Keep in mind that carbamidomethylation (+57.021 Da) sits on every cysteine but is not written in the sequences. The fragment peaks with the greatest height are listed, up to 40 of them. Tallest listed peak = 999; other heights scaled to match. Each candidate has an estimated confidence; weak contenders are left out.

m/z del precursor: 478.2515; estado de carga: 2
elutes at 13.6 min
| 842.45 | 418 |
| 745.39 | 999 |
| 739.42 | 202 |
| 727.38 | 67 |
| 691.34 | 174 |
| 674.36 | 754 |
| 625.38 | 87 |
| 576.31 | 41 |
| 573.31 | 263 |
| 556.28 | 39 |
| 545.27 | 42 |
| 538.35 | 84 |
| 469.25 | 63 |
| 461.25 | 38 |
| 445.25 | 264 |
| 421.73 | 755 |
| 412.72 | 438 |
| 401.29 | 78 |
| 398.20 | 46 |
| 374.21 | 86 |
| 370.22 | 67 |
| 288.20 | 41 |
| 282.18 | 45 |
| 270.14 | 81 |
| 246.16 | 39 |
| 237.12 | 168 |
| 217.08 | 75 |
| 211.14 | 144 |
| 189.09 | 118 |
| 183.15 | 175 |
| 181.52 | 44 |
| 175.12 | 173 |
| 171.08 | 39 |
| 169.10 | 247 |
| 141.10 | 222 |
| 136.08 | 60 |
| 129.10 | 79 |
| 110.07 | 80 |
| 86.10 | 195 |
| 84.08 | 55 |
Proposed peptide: SENSHLLR (99%)
Monoisotopic mass: 954.4883 Da
Precursor mass error: +0.2 ppm
Bonds covered: 6 of 7
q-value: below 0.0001
From protein: Uncharacterized protein (TGME49_237180, S8ET73)
Protein positions: 182-189
Measured neutral mass: 954.488 Da
Residues the ladder does not order: S1-E2
Fragment assignments:
| 842.45 | 418 | none
| 745.39 | 999 | none
| 739.42 | 202 | y6
| 727.38 | 67 | none
| 691.34 | 174 | none
| 674.36 | 754 | none
| 625.38 | 87 | y5
| 576.31 | 41 | none
| 573.31 | 263 | none
| 556.28 | 39 | none
| 545.27 | 42 | none
| 538.35 | 84 | y4
| 469.25 | 63 | precursor-H2O^2
| 461.25 | 38 | none
| 445.25 | 264 | none
| 421.73 | 755 | none
| 412.72 | 438 | none
| 401.29 | 78 | y3
| 398.20 | 46 | none
| 374.21 | 86 | none
| 370.22 | 67 | y6^2
| 288.20 | 41 | y2
| 282.18 | 45 | none
| 270.14 | 81 | none
| 246.16 | 39 | none
| 237.12 | 168 | none
| 217.08 | 75 | b2
| 211.14 | 144 | none
| 189.09 | 118 | a2
| 183.15 | 175 | none
| 181.52 | 44 | none
| 175.12 | 173 | y1
| 171.08 | 39 | none
| 169.10 | 247 | none
| 141.10 | 222 | none
| 136.08 | 60 | none
| 129.10 | 79 | none
| 110.07 | 80 | H immonium
| 86.10 | 195 | L/I immonium
| 84.08 | 55 | none
Probably mixed in: LPATQAQAR, charge 2, m/z 478.27; its peaks: 211.14 (b2) | 246.16 (y2) | 282.18 (b3) | 374.21 (y3) | 445.25 (y4) | 573.31 (y5) | 674.36 (y6) | 745.39 (y7) | 842.45 (y8)

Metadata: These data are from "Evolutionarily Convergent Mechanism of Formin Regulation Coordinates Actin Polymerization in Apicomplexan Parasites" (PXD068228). This one is from Toxoplasma gondii ME49. Recorded for this sample: strain: ME49; extract: in-gel tryptic digest. The enzyme used for digestion was trypsin. The data come from Orbitrap Eclipse.